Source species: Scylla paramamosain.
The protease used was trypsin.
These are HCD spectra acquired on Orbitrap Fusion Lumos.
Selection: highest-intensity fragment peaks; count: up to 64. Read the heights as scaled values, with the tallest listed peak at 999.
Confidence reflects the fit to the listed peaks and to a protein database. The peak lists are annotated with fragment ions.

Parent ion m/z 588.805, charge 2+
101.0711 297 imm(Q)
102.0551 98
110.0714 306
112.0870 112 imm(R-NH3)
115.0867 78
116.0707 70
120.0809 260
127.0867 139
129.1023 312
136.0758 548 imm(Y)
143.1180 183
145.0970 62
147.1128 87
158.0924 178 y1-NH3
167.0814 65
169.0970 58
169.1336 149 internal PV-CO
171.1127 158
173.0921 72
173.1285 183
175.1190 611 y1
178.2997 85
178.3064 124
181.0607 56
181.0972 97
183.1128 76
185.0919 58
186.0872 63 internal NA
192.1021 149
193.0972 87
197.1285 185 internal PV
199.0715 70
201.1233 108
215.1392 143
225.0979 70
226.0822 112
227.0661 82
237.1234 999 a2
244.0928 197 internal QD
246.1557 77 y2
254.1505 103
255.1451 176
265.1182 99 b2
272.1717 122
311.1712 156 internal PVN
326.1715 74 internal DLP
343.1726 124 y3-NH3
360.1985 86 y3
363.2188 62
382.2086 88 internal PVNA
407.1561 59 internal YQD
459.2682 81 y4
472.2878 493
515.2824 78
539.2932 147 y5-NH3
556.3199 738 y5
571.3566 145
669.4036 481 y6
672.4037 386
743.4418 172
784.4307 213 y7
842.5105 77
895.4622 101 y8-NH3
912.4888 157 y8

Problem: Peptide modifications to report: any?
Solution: No.

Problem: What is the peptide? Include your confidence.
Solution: TYQDLPVNAR
Chance of being right: 99%